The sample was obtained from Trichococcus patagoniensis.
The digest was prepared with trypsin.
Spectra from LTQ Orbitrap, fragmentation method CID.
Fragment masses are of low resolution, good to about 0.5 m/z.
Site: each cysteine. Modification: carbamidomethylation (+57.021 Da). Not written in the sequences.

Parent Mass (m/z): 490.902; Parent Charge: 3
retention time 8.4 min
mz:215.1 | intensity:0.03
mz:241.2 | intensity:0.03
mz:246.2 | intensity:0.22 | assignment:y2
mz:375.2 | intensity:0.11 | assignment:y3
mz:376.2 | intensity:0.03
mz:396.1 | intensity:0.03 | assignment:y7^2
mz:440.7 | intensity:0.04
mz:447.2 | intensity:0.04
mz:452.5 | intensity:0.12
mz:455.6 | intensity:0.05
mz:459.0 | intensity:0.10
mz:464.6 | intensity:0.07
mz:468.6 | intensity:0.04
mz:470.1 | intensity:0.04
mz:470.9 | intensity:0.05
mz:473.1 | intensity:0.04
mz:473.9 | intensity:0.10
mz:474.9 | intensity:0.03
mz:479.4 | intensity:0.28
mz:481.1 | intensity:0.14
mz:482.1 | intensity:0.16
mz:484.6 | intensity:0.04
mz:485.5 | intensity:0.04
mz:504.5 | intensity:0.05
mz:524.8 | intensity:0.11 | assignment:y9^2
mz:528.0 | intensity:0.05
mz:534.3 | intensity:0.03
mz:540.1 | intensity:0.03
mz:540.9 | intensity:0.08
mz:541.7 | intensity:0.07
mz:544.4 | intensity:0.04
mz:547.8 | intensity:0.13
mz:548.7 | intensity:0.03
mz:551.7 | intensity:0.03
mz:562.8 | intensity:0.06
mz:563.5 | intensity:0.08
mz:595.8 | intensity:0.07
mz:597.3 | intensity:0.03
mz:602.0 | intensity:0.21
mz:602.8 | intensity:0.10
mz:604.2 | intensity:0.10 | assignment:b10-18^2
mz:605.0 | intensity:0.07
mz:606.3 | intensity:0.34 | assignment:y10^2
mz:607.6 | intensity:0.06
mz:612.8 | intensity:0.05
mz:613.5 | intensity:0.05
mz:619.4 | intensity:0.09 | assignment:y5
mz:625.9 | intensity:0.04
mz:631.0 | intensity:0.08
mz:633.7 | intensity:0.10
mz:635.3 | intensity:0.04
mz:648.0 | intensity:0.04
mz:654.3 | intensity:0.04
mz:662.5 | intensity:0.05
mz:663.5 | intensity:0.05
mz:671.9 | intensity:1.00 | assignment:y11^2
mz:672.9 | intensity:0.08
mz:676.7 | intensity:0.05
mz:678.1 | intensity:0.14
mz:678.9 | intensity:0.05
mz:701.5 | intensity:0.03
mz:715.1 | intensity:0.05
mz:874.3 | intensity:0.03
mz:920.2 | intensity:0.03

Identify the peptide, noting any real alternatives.
#1 KMYKEATEDEAR: 99%

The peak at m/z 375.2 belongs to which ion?
m/z 375.2: y3, the last 3 residues (EAR), charge 1+.